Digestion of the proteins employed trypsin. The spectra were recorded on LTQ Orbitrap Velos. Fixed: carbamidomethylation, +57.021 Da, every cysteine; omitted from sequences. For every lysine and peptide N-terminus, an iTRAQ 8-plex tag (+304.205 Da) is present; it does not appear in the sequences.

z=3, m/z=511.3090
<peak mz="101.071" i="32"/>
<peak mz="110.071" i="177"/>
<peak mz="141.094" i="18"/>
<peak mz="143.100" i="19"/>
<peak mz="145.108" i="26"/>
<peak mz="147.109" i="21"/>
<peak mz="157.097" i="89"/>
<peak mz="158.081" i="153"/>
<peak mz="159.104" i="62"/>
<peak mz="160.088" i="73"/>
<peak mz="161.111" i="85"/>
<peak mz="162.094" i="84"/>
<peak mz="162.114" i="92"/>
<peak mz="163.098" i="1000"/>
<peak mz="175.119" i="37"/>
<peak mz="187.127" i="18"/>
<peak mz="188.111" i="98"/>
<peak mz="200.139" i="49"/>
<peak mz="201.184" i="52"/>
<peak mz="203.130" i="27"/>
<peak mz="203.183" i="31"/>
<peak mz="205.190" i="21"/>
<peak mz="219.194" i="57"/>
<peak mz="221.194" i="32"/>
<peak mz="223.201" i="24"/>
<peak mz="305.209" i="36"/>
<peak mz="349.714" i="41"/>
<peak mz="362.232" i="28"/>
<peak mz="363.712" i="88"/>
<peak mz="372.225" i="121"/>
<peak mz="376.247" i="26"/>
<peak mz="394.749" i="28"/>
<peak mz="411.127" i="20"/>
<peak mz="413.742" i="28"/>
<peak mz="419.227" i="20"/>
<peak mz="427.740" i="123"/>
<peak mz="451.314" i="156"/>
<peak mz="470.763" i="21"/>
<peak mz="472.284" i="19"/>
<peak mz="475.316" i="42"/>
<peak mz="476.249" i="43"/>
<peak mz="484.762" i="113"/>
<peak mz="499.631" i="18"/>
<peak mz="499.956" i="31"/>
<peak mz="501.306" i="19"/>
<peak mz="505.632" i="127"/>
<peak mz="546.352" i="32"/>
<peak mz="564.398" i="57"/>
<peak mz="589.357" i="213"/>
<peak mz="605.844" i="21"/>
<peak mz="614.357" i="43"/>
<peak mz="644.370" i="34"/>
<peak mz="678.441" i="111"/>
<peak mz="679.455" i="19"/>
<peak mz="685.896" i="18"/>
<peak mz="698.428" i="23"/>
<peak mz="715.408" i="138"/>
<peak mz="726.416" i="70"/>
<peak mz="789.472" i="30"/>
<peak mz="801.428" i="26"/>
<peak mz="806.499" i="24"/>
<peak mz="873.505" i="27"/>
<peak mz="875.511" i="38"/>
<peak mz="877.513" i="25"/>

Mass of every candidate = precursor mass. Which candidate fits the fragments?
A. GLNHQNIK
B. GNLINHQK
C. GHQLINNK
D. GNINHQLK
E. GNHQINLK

A, sequence GLNHQNIK.

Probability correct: 99%
Fragment annotation: immonium Q 101.07 | immonium H 110.07 | tag ion 305.21 | b1 362.23 | b4^2 363.71 | b5-NH3^2 419.23 | b5^2 427.74 | y1 451.31 | y5^2 472.28 | b2 475.32 | b6-NH3^2 476.25 | b6^2 484.76 | precursor-NH3^3 505.63 | y2 564.40 | b3 589.36 | y3 678.44 | b4 726.42 | y4-NH3 789.47 | y4 806.50